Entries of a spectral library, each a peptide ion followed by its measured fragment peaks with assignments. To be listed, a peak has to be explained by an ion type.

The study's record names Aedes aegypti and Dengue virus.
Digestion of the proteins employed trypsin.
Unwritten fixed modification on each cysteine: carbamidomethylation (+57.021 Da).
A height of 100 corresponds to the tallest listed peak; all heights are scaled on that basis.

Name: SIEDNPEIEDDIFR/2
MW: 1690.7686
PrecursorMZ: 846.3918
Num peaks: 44
120.08 2 imm(F)
173.13 63 a2
175.12 7 y1
199.11 4 PE-CO internal
201.12 26 b2
215.14 2 IE-CO internal
225.12 2 IE-H2O internal
227.07 6 ED-H2O internal
227.10 12 PE internal
230.08 3 DN internal
243.13 3 IE internal
245.08 4 ED internal
322.19 7 y2
330.17 4 b3
340.19 4 PEI internal
341.11 10 EDN-H2O internal
341.15 2 NPE internal
358.16 3 IED internal
359.12 6 EDN internal
427.18 2 b4-H2O
435.27 15 y3
445.19 7 b4
541.22 2 b5-H2O
542.21 3 b5-NH3
550.30 15 y4
558.27 4 y9-H2O^2
559.23 3 b5
567.28 13 y9^2
665.32 13 y5
699.28 3 PEIEDD internal
768.30 3 b7-NH3
776.36 4 y6-H2O
794.36 36 y6
907.45 27 y7
1018.48 5 y8-H2O
1036.49 14 y8
1115.53 2 y9-H2O
1133.54 100 y9
1230.57 2 y10-NH3
1247.59 14 y10
1345.59 2 y11-NH3
1362.61 15 y11
1473.65 3 y12-H2O
1491.66 11 y12
Confidence: very high

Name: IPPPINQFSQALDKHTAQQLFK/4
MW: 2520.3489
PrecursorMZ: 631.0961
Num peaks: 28
183.15 100 a2
211.14 65 b2
276.17 25 y2-H2O
287.13 20 SQA internal
294.18 54 y2
308.20 17 b3
313.19 23 QAL internal
405.25 48 b4
422.24 21 PPIN internal
486.77 26 y8^2
550.30 29 PPINQ internal
550.81 27 y9^2
647.35 50 PPPINQ internal
664.87 25 y11^2
700.39 51 y12^2
734.42 34 y6
738.72 18 y19^3
755.91 36 y13-NH3^2
760.43 51 b7
771.08 81 y20^3
807.93 75 y14^2
835.47 66 y7
881.46 27 y15^2
954.52 17 y8-H2O
955.53 20 y8-H2O 13C
972.53 77 y8
1100.62 17 y9
1215.64 20 y10
Confidence: very high

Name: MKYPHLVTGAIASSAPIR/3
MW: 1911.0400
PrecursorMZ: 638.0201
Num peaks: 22
136.08 30 imm(Y)
159.08 8 TG internal
173.13 6 VT-CO internal
175.12 16 y1
201.12 7 VT internal
230.11 7 TGA internal
235.12 28 PH internal
260.14 8 b2
368.23 15 y3-NH3
385.26 21 y3
423.21 6 b3
456.29 17 y4
543.32 34 y5
549.79 12 b10^2
630.36 80 y6
683.39 7 y7-H2O
701.39 100 y7
814.48 17 y8
942.54 12 y10
1043.59 13 y11
1098.57 29 b10
1142.65 10 y12
Confidence: very high

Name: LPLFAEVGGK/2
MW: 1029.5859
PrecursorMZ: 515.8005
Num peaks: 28
72.08 9 imm(V)
84.04 4 imm(E-H2O)
84.08 11 imm(K-NH3)
86.10 100 imm(L/I)
102.05 3 imm(E)
120.08 22 imm(F)
129.10 14 y1-H2O
130.09 4 y1-NH3
147.11 6 y1
183.15 40 a2
204.13 5 y2
211.14 30 b2
219.11 2 FA internal
261.16 14 y3
342.21 2 y4-H2O
348.15 3 FAE internal
358.21 4 PLF internal
360.22 11 y4
447.22 2 FAEV internal
459.26 13 y9^2
471.26 2 y5-H2O
489.27 6 y5
558.29 3 PLFAE internal
560.30 14 y6
657.36 2 PLFAEV internal
707.37 38 y7
820.45 20 y8
917.51 6 y9
Confidence: very high

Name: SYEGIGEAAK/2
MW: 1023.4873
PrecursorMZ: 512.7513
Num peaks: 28
84.04 4 imm(E-H2O)
84.08 26 imm(K-NH3)
86.10 27 imm(L/I)
101.11 1 imm(K)
102.06 7 imm(E)
129.10 42 y1-H2O
130.09 10 y1-NH3
136.08 19 imm(Y)
147.11 12 y1
187.07 8 EG internal
201.12 16 y2-NH3
218.15 6 y2
223.11 100 a2
251.10 16 b2
258.11 7 GEA internal
265.12 3 YE-CO internal
289.19 11 y3
293.11 2 YE internal
300.15 2 EGI internal
329.14 2 GEAA internal
357.17 1 EGIG internal
400.22 2 y4-H2O
418.23 2 y4
475.25 15 y5
588.33 4 y6
645.35 20 y7
756.39 8 y8-H2O
774.40 18 y8
Confidence: very high